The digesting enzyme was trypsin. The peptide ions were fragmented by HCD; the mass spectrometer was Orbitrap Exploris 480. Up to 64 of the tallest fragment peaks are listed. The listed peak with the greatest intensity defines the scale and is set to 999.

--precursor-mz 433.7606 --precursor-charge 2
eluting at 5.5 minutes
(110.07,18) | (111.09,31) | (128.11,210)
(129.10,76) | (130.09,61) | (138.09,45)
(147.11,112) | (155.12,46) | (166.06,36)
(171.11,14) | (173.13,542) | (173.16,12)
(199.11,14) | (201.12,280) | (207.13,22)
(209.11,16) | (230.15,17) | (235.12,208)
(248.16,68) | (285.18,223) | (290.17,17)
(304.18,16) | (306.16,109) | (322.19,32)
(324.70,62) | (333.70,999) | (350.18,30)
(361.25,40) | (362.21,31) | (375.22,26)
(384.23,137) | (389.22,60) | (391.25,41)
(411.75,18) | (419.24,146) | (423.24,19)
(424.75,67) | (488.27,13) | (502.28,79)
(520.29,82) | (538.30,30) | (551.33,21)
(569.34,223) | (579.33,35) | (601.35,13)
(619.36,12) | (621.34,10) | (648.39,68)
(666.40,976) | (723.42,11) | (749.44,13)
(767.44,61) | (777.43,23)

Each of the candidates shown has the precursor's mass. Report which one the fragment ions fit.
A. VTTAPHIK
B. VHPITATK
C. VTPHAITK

C; VTPHAITK.

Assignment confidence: very strong
Peak labels: {"imm H": 110.07, "y1-H2O": 129.10, "y1-NH3": 130.09, "y1": 147.11, "internal TP-CO": 171.11, "a2": 173.13, "internal TP": 199.11, "b2": 201.12, "internal PH-CO": 207.13, "internal HA": 209.11, "y2-H2O": 230.15, "internal PH": 235.12, "y2": 248.16, "y5 2+": 285.18, "internal PHA": 306.16, "internal HAI": 322.19, "y6-H2O 2+": 324.70, "y6 2+": 333.70, "y3": 361.25, "y7-H2O 2+": 375.22, "y7 2+": 384.23, "internal PHAI": 419.24, "internal HAIT": 423.24, "precursor-H2O 2+": 424.75, "b5-H2O": 488.27, "internal PHAIT": 520.29, "y5-H2O": 551.33, "y5": 569.34, "b6-H2O": 601.35, "b6": 619.36, "y6-H2O": 648.39, "y6": 666.40, "y7-H2O": 749.44, "y7": 767.44}